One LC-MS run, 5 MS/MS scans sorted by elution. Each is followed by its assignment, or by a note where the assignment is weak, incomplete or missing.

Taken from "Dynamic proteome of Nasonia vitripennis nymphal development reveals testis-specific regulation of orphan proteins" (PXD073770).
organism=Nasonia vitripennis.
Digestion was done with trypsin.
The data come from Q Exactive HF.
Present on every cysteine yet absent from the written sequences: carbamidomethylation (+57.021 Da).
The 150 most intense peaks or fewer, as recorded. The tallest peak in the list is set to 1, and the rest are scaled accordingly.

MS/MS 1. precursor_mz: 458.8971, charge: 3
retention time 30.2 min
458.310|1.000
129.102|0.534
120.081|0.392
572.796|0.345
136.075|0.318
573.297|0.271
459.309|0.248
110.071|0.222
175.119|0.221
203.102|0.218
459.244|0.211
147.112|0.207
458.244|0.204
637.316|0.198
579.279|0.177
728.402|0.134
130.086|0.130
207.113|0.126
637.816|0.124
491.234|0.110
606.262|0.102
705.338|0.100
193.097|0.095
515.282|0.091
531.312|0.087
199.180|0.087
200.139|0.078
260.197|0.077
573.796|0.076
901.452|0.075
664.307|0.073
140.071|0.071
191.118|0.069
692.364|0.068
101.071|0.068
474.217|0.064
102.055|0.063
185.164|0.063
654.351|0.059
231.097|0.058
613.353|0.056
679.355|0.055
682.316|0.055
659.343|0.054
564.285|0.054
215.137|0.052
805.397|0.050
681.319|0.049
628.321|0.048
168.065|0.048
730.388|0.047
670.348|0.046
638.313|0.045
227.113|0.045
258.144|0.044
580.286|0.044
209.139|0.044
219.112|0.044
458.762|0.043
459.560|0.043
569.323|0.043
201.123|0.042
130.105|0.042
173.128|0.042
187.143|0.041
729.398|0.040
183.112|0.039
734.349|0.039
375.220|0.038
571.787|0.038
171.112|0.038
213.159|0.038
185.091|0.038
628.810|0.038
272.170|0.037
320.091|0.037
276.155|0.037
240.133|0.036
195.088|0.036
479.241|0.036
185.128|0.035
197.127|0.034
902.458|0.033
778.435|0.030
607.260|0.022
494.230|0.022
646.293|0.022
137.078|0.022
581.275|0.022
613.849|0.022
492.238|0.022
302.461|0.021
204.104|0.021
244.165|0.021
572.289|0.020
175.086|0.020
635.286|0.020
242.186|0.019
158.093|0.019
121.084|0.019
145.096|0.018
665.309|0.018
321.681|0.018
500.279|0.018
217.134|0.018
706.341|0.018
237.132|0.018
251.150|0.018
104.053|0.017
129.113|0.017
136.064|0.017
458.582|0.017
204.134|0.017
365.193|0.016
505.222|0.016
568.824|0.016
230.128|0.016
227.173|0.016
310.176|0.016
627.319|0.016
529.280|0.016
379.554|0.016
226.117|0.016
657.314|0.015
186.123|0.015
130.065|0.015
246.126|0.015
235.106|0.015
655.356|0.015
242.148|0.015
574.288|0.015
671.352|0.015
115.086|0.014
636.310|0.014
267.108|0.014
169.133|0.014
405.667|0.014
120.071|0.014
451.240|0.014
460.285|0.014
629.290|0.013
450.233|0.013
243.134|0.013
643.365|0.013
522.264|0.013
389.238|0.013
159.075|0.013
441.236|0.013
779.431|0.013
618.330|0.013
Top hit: TESRPVVDNW(ox)R, probability 0.75
Peak annotations: y9^2 572.796, y9^2 13C 573.297, y1 175.119, a2 203.102, y10^2 637.316, y10^2 13C 637.816, y3 491.234, y4 606.262, y9^2 13C2 573.796, y7 901.452, imm E 102.055, b2 231.097, y9-17^2 564.285, b6 670.348, y10^2 13C2 638.313, y7 13C 902.458, y4 13C 607.260, y3 13C 492.238, a2 13C 204.104, y1-17 158.093, imm R 129.113, y8^2 529.280, b6 13C 671.352

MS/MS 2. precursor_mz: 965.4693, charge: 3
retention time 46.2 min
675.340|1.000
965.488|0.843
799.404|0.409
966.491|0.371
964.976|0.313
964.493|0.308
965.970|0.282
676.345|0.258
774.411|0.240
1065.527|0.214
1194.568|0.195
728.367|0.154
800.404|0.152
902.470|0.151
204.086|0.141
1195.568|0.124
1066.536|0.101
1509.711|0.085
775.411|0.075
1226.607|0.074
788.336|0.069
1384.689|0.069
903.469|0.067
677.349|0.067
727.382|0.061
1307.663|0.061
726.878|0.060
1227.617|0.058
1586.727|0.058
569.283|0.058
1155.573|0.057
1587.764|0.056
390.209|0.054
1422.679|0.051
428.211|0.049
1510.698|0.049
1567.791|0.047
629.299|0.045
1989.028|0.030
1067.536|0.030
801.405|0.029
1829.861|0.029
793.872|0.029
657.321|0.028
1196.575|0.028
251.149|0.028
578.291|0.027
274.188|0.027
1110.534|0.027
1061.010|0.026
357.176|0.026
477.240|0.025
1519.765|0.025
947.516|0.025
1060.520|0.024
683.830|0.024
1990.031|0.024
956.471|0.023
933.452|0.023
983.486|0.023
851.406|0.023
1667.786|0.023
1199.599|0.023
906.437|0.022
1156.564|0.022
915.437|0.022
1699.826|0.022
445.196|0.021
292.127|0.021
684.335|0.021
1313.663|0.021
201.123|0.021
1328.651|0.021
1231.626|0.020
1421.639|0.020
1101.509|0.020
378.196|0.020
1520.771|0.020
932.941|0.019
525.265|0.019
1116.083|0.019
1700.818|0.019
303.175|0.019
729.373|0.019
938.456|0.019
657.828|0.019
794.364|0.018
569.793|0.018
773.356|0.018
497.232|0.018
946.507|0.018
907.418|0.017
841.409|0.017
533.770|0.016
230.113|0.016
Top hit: SRQQEVAPSTAASASDIEYQVPTSSQR via the M+1 peak, probability 0.99
Backbone bonds with an ion: 19 of 26
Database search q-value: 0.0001
Peak annotations: y6 675.340, b7 799.404, y6 13C 676.345, y7 774.411, y9 1065.527, y10 1194.568, b6 728.367, b7 13C 800.404, y8 902.470, y10 13C 1195.568, y9 13C 1066.536, y13 1509.711, y7 13C 775.411, b12 1226.607, b14 1384.689, y8 13C 903.469, y6 13C2 677.349, y11 1307.663, b12 13C 1227.617, b16 1586.727, b11-18^2 569.283, b11 1155.573, y3 390.209, y12 1422.679, int QEVA 428.211, b5 629.299, y9 13C2 1067.536, b7 13C2 801.405, b16^2 793.872, b13^2 657.321, y10 13C2 1196.575, y5 578.291, int QEV 357.176, y4 477.240, b14-18^2 683.830, b9 983.486, y15 1667.786, b18-17^2 906.437, b17 1699.826, int YQ 292.127, b14-18^2 13C 684.335, b13 1313.663, b21-17^2 1101.509, b17 13C 1700.818, y2 303.175, b6 13C 729.373, b13^2 13C 657.828, b17-18^2 841.409, b10-18^2 533.770, int AAS 230.113

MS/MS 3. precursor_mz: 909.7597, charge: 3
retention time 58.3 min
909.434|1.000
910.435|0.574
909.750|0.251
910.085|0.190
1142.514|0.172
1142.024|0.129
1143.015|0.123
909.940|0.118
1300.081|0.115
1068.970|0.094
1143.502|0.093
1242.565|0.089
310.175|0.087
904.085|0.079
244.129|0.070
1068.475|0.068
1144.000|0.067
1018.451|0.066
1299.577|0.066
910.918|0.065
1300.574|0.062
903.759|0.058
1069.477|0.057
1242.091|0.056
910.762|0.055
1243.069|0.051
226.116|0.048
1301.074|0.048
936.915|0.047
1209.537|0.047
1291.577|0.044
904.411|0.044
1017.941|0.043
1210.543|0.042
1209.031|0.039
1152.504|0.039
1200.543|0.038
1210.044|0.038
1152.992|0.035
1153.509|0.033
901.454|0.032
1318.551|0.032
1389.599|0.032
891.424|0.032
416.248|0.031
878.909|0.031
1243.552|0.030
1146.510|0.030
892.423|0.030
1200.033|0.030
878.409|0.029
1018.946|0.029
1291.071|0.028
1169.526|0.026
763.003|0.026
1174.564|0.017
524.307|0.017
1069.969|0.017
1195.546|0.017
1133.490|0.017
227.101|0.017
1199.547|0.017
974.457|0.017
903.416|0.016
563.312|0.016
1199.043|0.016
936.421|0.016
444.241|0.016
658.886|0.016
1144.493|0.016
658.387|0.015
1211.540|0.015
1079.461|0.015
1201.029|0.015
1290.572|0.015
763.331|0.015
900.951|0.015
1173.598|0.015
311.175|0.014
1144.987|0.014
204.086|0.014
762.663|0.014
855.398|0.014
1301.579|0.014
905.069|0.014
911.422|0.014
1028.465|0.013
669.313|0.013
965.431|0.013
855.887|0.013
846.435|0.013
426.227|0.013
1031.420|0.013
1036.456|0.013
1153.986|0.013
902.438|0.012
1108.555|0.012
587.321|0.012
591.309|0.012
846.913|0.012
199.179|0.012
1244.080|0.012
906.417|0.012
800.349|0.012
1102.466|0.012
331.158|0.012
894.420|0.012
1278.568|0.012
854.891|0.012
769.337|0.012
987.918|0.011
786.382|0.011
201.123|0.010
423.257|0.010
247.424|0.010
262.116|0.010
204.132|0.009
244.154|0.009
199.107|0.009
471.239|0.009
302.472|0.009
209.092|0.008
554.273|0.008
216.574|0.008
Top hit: KDSIFTYYNQEHREEMMTLYK via the M+1 peak, probability 0.99
Backbone bonds with an ion: 16 of 20
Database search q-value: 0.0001
Protein match: Uncharacterized protein (A0A7M7TCF4)
Peak annotations: y17^2 1142.024, y20^2 13C 1300.081, y16^2 13C 1068.970, b18-18^2 1143.502, b10-18 1242.565, y2 310.175, precursor-17^3 13C 904.085, b2 244.129, y16^2 1068.475, b18-18^2 13C 1144.000, y15^2 13C 1018.451, y20^2 1299.577, y20^2 13C2 1300.574, precursor-17^3 903.759, y16^2 13C2 1069.477, b2-18 226.116, y20^2 13C3 1301.074, y14^2 13C 936.915, b19^2 13C 1209.537, y20-17^2 13C 1291.577, y15^2 1017.941, b19^2 13C3 1210.543, b19^2 1209.031, b18^2 1152.504, b19-18^2 13C 1200.543, b19^2 13C2 1210.044, b11 1389.599, a4 416.248, b10-17 1243.552, b19-18^2 1200.033, y15^2 13C2 1018.946, y20-17^2 1291.071, y4 524.307, y17-17^2 1133.490, b2-17 227.101, precursor-18^3 903.416, a5 563.312, y14^2 936.421, b4 444.241, b18-18^2 13C2 1144.493, b20^2 1290.572, y2 13C 311.175, b18-18^2 13C3 1144.987, y13^2 13C 855.398, y10^2 669.313, b4-18 426.227, b16^2 1036.456, b5 591.309, b14^2 906.417, b3 331.158, y13^2 854.891, y6 786.382, int SI 201.123, y3 423.257

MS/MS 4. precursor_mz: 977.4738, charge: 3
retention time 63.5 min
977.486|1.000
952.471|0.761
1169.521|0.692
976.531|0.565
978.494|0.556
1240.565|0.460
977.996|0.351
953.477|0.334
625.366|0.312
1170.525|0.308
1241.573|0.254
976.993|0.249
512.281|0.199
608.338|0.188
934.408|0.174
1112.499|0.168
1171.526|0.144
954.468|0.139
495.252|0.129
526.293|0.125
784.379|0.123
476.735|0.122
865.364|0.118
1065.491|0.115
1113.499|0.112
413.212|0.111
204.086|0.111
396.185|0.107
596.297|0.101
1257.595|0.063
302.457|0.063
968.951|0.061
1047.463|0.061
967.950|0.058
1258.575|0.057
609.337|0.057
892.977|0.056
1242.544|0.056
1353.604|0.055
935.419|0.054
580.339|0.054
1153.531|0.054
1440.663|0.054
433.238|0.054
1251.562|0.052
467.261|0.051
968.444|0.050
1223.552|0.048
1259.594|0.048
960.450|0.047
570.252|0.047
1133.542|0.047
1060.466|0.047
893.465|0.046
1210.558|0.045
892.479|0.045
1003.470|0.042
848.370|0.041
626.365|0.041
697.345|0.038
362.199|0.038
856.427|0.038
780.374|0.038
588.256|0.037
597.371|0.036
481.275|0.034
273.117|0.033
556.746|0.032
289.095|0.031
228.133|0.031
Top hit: VAGANVLPSSGTASYNSLAGCPASTYANTK via the M+1 peak, probability 0.85
Backbone bonds with an ion: 14 of 29
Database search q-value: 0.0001
Protein match: Beta-hexosaminidase bacterial type N-terminal domain-containing protein (A0A7M7ITR7)
Peak annotations: y9 952.471, y11 1169.521, y12 1240.565, y9 13C 953.477, b7 625.366, y11 13C 1170.525, y12 13C 1241.573, b6 512.281, b7-17 608.338, y10 1112.499, y11 13C2 1171.526, b6-17 495.252, y7 784.379, y9^2 476.735, y10 13C 1113.499, b5 413.212, b5-17 396.185, y5 596.297, b7-17 13C 609.337, y14 1440.663, y4 433.238, y12-17 1223.552, b7 13C 626.365, y6 697.345, y3 362.199, a7 597.371, y10^2 556.746, int AGC 289.095, b3 228.133

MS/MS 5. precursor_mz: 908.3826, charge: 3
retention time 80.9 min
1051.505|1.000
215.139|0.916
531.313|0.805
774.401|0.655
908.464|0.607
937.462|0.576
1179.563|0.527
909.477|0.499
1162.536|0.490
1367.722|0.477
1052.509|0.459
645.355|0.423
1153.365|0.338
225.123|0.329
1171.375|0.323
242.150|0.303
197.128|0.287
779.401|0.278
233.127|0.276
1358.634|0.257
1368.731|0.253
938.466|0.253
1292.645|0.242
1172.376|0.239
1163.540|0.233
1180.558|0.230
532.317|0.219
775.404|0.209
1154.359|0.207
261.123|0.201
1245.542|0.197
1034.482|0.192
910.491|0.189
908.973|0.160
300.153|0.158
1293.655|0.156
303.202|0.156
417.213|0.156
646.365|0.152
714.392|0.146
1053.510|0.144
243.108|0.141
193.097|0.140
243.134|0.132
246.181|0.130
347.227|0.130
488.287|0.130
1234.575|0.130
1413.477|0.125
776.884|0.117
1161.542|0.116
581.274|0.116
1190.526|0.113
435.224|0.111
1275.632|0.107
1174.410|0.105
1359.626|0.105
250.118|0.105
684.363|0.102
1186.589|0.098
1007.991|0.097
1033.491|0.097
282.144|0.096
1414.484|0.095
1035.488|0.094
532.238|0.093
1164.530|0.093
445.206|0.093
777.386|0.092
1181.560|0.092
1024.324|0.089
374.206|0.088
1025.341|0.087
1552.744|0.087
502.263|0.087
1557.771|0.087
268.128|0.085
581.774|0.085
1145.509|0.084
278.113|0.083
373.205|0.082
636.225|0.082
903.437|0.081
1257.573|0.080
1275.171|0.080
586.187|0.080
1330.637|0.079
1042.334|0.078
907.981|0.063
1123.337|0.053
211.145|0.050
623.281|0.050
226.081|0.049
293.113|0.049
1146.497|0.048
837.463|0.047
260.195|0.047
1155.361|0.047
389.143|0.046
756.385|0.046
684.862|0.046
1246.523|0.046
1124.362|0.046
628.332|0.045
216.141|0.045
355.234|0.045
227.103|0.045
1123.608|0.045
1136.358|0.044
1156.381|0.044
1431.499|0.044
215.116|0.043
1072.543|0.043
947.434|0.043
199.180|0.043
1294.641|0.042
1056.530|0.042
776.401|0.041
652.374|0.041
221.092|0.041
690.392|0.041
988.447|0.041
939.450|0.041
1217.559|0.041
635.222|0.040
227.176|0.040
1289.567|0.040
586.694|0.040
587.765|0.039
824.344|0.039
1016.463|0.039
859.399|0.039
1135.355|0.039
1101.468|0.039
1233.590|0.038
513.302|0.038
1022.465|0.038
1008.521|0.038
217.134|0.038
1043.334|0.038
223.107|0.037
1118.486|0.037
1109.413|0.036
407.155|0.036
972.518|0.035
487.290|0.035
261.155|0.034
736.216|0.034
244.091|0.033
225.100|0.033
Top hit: EIGYSYEFEPYLQNYENPSTVK with an iron(III) ion in place of three protons (+52.911 Da) (unlocalised), probability 0.90
Protein match: Uncharacterized protein (A0A7M7G0T6)
Peak annotations: y9 1051.505, a2 215.139, y5 531.313, y7 774.401, y8 937.462, y10 1179.563, y10-17 1162.536, y9 13C 1052.509, y6 645.355, b9-18 1153.365, b2-18 225.123, b9 1171.375, int LQ 242.150, int PY-28 233.127, y8 13C 938.466, y11 1292.645, b9 13C 1172.376, y10-17 13C 1163.540, y10 13C 1180.558, y5 13C 532.317, y7 13C 775.404, b9-18 13C 1154.359, int PY 261.123, y9-17 1034.482, b3 300.153, y11 13C 1293.655, y9 13C2 1053.510, int QN 243.108, int GY-28 193.097, b2 243.134, y2 246.181, y3 347.227, b11-18 1413.477, y13^2 776.884, y10-18 1161.542, y10-18^2 581.274, int NY-28 250.118, y9-18 1033.491, b3-18 282.144, b11-18 13C 1414.484, y9-17 13C 1035.488, b5-18 532.238, b4-18 445.206, y13^2 13C 777.386, y10 13C2 1181.560, b8-18 1024.324, int PYL 374.206, int PYLQ 502.263, y10-18^2 13C 581.774, int NY 278.113, b8 1042.334, int EN-18 226.081, int YE 293.113, b9-18 13C2 1155.361, int NYE-18 389.143, y7-18 756.385, y6-17 628.332, a2 13C 216.141, int EP 227.103, b11 1431.499, y7 13C2 776.401, int GY 221.092, y5-18 513.302, b8 13C 1043.334, int NYE 407.155, int EN 244.091